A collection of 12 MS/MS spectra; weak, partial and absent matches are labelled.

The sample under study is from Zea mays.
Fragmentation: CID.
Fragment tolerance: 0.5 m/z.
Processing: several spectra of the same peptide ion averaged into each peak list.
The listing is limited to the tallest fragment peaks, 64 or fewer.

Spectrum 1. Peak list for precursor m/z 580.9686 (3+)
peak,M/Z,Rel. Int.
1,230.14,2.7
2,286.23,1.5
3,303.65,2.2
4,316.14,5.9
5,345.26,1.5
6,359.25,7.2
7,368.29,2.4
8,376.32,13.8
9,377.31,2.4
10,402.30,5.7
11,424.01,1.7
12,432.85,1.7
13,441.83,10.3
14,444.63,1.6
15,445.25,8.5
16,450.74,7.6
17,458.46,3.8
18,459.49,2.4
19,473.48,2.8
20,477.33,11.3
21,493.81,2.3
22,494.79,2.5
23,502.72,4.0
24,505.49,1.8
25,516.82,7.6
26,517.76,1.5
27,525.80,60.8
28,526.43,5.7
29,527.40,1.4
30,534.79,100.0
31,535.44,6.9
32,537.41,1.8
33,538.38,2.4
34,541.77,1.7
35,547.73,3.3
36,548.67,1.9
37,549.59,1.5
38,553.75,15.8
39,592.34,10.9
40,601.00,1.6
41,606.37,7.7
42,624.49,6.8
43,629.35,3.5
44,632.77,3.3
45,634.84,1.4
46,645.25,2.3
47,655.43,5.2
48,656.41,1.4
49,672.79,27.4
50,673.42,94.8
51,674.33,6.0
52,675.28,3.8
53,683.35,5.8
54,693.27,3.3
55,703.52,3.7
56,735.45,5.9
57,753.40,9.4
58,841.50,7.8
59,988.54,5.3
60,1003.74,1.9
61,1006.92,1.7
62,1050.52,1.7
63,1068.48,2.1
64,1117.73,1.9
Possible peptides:
1. [TMT6plex]-GN[Deamidated]ATVPAM[Oxidation]EM[Oxidation]TK[TMT6plex] - 99%
Mods: a TMT 6/10/11-plex tag on the N-terminus, deamidation on N2, oxidation on M8, oxidation on M10 and a TMT 6/10/11-plex tag on K12
Intensity explained: 68%
Bonds covered: 7 of 11
Matched peaks: 376.32 = y1, 477.33 = y2, 624.49 = y3, 753.40 = y4, 450.74 = y5(2+), 1068.48 = y7, 534.79 = y7(2+), 402.30 = b2, 673.42 = b5, 841.50 = b7, 988.54 = b8, 494.79 = b8(2+), 632.77 = b10(2+), 683.35 = b11(2+), 359.25 = y1-NH3, 606.37 = y3-H2O, 735.45 = y4-H2O, 525.80 = y7-H2O(2+), 655.43 = b5-H2O, 445.25 = a3, 656.41 = b5-H2O isotope

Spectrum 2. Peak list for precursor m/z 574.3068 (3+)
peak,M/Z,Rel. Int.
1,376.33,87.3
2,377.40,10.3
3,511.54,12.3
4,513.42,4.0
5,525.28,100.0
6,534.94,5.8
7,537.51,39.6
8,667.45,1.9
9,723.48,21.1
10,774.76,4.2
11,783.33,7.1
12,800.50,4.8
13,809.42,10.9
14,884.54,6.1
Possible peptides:
1. [TMT6plex]-LGWHDAGTYDK[TMT6plex] - 60%
Matched peaks: 376.33 = y1, 723.48 = b4, 525.28 = b8-H2O(2+), 377.40 = y1 isotope

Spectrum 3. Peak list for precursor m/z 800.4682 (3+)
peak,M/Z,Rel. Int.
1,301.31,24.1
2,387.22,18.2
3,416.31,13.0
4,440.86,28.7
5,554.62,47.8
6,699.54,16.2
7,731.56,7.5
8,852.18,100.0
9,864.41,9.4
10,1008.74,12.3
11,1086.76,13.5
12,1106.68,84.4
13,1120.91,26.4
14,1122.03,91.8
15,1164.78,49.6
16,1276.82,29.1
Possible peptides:
1. [TMT6plex]-ANPANPSIELGPEFK[TMT6plex]K[TMT6plex] - 90%
Mods: a TMT 6/10/11-plex tag on the N-terminus, a TMT 6/10/11-plex tag on K15 and a TMT 6/10/11-plex tag on K16
Intensity explained: 51%
Bonds covered: 5 of 15
Matched peaks: 440.86 = y3(2+), 1106.68 = y5, 1276.82 = y7, 852.18 = y11(2+), 301.31 = b1, 864.41 = b7-NH3, 387.22 = a2

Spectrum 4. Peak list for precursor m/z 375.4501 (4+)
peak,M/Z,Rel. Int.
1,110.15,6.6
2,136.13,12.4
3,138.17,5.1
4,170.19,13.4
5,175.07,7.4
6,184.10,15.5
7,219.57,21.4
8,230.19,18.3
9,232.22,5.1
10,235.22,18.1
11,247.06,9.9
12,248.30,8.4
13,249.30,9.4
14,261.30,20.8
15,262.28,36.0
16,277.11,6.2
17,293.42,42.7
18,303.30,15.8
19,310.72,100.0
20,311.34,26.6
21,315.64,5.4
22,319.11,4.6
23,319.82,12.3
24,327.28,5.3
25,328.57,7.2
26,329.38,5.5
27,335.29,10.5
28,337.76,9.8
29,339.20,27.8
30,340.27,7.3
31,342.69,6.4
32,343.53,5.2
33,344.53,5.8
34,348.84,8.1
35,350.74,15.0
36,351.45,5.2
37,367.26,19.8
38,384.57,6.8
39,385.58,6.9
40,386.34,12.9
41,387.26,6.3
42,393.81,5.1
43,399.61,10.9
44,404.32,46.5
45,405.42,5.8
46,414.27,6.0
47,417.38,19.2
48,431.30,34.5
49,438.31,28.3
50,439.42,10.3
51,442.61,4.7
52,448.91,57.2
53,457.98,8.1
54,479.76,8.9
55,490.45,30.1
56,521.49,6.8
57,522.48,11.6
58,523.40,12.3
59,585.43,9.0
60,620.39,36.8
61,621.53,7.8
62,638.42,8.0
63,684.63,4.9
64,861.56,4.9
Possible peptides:
1. [TMT6plex]-HAM[Oxidation]YLPHTAGR - 99%
Mods: a TMT 6/10/11-plex tag on the N-terminus and oxidation on M3
Intensity explained: 56%
Bonds covered: 9 of 10
Matched peaks: 175.07 = y1, 232.22 = y2, 303.30 = y3, 404.32 = y4, 638.42 = y6, 319.82 = y6(2+), 457.98 = y8(2+), 367.26 = b1, 184.10 = b1(2+), 438.31 = b2, 585.43 = b3, 293.42 = b3(2+), 861.56 = b5, 431.30 = b5(2+), 479.76 = b6(2+), 386.34 = y4-H2O, 262.28 = y5-H2O(2+), 310.72 = y6-H2O(2+), 448.91 = y8-H2O(2+), 522.48 = y9-H2O(2+), 339.20 = a1, 110.15 = Imm-H, 136.13 = Imm-Y, 405.42 = y4 isotope, 439.42 = b2 isotope

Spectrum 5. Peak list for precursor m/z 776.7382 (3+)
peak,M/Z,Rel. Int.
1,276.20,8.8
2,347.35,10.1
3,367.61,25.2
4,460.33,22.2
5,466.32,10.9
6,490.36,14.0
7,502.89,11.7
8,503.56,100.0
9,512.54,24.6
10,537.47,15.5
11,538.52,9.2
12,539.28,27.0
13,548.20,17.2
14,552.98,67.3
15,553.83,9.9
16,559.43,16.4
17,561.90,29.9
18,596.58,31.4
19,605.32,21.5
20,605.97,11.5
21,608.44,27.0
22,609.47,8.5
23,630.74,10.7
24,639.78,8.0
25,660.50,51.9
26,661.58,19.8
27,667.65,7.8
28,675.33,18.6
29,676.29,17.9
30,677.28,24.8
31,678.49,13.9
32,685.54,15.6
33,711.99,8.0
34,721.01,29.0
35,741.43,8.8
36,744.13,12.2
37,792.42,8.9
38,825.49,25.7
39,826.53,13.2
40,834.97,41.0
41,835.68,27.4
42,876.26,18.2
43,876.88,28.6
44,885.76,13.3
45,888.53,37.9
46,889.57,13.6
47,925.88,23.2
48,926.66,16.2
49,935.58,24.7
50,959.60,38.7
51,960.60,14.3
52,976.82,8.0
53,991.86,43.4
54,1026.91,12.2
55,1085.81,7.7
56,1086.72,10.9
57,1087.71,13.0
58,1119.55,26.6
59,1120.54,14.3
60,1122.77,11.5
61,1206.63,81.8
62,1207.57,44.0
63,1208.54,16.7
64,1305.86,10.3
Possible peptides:
1. [TMT6plex]-VHAAC[Carbamidomethyl]GPTVSC[Carbamidomethyl]ADITVLATR - 99%
Mods: a TMT 6/10/11-plex tag on the N-terminus, carbamidomethylation on C5 and carbamidomethylation on C11
Intensity explained: 57%
Bonds covered: 15 of 19
Matched peaks: 276.20 = y2, 347.35 = y3, 460.33 = y4, 559.43 = y5, 660.50 = y6, 888.53 = y8, 959.60 = y9, 1119.55 = y10, 1206.63 = y11, 1305.86 = y12, 667.65 = y19(3+), 466.32 = b2, 537.47 = b3, 608.44 = b4, 825.49 = b6, 512.54 = b8(2+), 1122.77 = b9, 561.90 = b9(2+), 605.32 = b10(2+), 685.54 = b11(2+), 721.01 = b12(2+), 834.97 = b14(2+), 885.76 = b15(2+), 991.86 = b17(2+), 1026.91 = b18(2+), 596.58 = b10-H2O(2+), 711.99 = b12-H2O(2+), 609.47 = b4 isotope, 661.58 = y6 isotope, 826.53 = b6 isotope, 889.57 = y8 isotope, 960.60 = y9 isotope, 1120.54 = y10 isotope, 1207.57 = y11 isotope

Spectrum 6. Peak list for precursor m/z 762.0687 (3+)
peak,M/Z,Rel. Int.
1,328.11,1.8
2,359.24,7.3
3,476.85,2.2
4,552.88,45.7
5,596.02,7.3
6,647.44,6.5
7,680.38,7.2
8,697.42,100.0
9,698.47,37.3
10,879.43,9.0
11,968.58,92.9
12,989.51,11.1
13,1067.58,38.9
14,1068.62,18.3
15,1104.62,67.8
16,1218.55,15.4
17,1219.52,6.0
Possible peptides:
1. [TMT6plex]-QMGLSDQDIVALSGGHTLGR - 90%
Mods: a TMT 6/10/11-plex tag on the N-terminus
Intensity explained: 90%
Bonds covered: 5 of 19
Matched peaks: 697.42 = y7, 968.58 = y10, 1067.58 = y11, 989.51 = b7, 1104.62 = b8, 552.88 = b8(2+), 680.38 = y7-NH3, 879.43 = y9-H2O, 698.47 = y7 isotope, 1068.62 = y11 isotope

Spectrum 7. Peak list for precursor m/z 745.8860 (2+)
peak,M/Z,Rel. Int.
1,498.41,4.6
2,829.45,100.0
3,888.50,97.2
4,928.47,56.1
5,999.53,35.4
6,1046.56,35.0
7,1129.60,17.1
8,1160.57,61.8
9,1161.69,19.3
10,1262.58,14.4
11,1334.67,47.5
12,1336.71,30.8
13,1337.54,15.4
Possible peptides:
1. [TMT6plex]-TNASPEVAESTR - 99%
Mods: a TMT 6/10/11-plex tag on the N-terminus
Intensity explained: 77%
Bonds covered: 6 of 11
Matched peaks: 888.50 = y8, 1046.56 = y10, 1160.57 = y11, 829.45 = b6, 928.47 = b7, 999.53 = b8, 498.41 = b3-H2O, 1161.69 = y11 isotope

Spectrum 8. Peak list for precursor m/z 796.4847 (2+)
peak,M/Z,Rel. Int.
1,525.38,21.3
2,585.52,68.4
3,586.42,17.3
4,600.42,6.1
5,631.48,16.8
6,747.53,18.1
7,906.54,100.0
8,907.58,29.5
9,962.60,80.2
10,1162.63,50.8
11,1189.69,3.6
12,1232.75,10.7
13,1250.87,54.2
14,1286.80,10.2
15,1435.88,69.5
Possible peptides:
1. [TMT6plex]-LSLSYLTPLSLR - 90%
Mods: a TMT 6/10/11-plex tag on the N-terminus
Intensity explained: 70%
Bonds covered: 4 of 11
Matched peaks: 585.52 = y5, 962.60 = y8, 1162.63 = y10, 906.54 = b6, 1232.75 = y11-NH3, 1286.80 = b10-H2O, 1189.69 = a9, 525.38 = b3-H2O or y9(2+), 586.42 = y5 isotope, 907.58 = b6 isotope

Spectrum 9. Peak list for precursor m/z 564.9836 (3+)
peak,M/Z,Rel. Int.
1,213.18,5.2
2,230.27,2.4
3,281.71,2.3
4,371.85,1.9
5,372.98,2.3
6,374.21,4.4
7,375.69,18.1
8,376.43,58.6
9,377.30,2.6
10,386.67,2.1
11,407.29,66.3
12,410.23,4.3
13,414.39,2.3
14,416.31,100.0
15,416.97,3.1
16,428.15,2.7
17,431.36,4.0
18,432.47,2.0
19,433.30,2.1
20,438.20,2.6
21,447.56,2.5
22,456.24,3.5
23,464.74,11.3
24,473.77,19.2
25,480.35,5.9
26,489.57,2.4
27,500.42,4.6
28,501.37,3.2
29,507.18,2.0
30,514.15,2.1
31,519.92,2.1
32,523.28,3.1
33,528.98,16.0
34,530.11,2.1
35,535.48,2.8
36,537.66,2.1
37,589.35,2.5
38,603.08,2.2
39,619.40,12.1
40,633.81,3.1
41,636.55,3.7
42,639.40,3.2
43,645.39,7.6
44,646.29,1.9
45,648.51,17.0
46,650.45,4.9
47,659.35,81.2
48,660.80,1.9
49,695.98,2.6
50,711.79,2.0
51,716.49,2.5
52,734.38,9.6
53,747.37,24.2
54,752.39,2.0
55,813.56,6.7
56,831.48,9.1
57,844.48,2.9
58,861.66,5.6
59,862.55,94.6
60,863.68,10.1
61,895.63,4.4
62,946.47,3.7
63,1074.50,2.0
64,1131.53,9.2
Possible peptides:
1. [TMT6plex]-IASFVDPDGWK[TMT6plex] - 99%
Mods: a TMT 6/10/11-plex tag on the N-terminus and a TMT 6/10/11-plex tag on K11
Intensity explained: 80%
Bonds covered: 8 of 10
Matched peaks: 376.43 = y1, 619.40 = y3, 734.38 = y4, 831.48 = y5, 416.31 = y5(2+), 946.47 = y6, 473.77 = y6(2+), 523.28 = y7(2+), 414.39 = b2, 648.51 = b4, 747.37 = b5, 374.21 = b5(2+), 862.55 = b6, 480.35 = b7(2+), 1074.50 = b8, 1131.53 = b9, 659.35 = b10(2+), 716.49 = y4-H2O, 407.29 = y5-H2O(2+), 464.74 = y6-H2O(2+), 528.98 = b8-H2O(2+), 377.30 = y1 isotope, 863.68 = b6 isotope

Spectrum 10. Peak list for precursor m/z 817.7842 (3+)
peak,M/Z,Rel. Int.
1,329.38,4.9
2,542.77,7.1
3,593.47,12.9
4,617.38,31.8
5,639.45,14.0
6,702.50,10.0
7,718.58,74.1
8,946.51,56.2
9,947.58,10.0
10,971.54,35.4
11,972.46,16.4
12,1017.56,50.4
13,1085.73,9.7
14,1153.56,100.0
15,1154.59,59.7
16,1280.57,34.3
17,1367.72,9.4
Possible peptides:
1. [TMT6plex]-SEGNIIQLTIHAFC[Carbamidomethyl]PVLGPR - 90%
Mods: a TMT 6/10/11-plex tag on the N-terminus and carbamidomethylation on C14
Intensity explained: 66%
Bonds covered: 7 of 19
Matched peaks: 329.38 = y3, 1153.56 = y10, 1367.72 = y12, 617.38 = b4, 971.54 = b7, 542.77 = b8(2+), 593.47 = b9(2+), 718.58 = b11(2+), 972.46 = b7 isotope, 1154.59 = y10 isotope

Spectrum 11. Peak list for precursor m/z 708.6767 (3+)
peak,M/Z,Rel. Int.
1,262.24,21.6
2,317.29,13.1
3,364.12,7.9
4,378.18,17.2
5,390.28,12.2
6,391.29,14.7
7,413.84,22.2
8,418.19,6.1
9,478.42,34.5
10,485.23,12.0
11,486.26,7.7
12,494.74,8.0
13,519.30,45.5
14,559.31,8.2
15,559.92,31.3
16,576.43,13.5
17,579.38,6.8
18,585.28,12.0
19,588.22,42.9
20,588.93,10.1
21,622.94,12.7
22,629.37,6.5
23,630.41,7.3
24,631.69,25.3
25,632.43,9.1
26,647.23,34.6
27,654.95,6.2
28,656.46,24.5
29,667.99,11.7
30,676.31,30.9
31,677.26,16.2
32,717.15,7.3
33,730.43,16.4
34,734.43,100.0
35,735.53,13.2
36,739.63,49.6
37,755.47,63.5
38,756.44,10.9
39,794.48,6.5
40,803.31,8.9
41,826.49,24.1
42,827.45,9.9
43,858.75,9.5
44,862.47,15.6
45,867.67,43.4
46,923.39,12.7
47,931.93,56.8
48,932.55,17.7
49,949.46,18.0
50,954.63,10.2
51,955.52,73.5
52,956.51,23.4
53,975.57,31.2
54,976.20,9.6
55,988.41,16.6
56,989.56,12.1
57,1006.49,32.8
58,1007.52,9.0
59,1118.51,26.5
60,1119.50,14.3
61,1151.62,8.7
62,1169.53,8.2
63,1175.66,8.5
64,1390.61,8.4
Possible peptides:
1. [TMT6plex]-SPAGGGVAEYGSQSQQQ[Deamidated]SR - 55%
2. [TMT6plex]-SPAGGGVAEYGSQSQQ[Deamidated]QSR - 45%
The fragments leave the site open.
Matched peaks (top candidate): 262.24 = y2, 391.29 = y3, 519.30 = y4, 647.23 = y5, 734.43 = y6, 862.47 = y7, 949.46 = y8, 1006.49 = y9, 1169.53 = y10, 585.28 = y10(2+), 317.29 = b1, 485.23 = b3, 656.46 = b6, 755.47 = b7, 826.49 = b8, 955.52 = b9, 478.42 = b9(2+), 1118.51 = b10, 559.92 = b10(2+), 1175.66 = b11, 588.22 = b11(2+), 1390.61 = b13, 739.63 = b14(2+), 803.31 = b15(2+), 867.67 = b16(2+), 931.93 = b17(2+), 975.57 = b18(2+), 629.37 = y5-H2O, 630.41 = y5-NH3, 494.74 = y9-H2O(2+), 576.43 = y10-H2O(2+), 676.31 = y12-H2O(2+), 579.38 = b11-H2O(2+), 622.94 = b12-H2O(2+), 730.43 = b14-H2O(2+), 794.48 = b15-H2O(2+), 735.53 = y6 isotope, 756.44 = b7 isotope, 827.45 = b8 isotope, 956.51 = b9 isotope, 1007.52 = y9 isotope, 1119.50 = b10 isotope

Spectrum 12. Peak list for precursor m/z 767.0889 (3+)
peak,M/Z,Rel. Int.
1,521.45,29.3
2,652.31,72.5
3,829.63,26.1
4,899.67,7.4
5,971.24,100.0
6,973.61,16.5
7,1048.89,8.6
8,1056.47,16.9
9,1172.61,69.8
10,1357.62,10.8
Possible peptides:
1. [TMT6plex]-YAGMLQYDGELK[TMT6plex]LPSR - 90%
Mods: a TMT 6/10/11-plex tag on the N-terminus and a TMT 6/10/11-plex tag on K12
Intensity explained: 71%
Bonds covered: 6 of 15
Matched peaks: 829.63 = y5, 521.45 = b3, 652.31 = b4, 1056.47 = b7, 1357.62 = b10, 971.24 = b13(2+)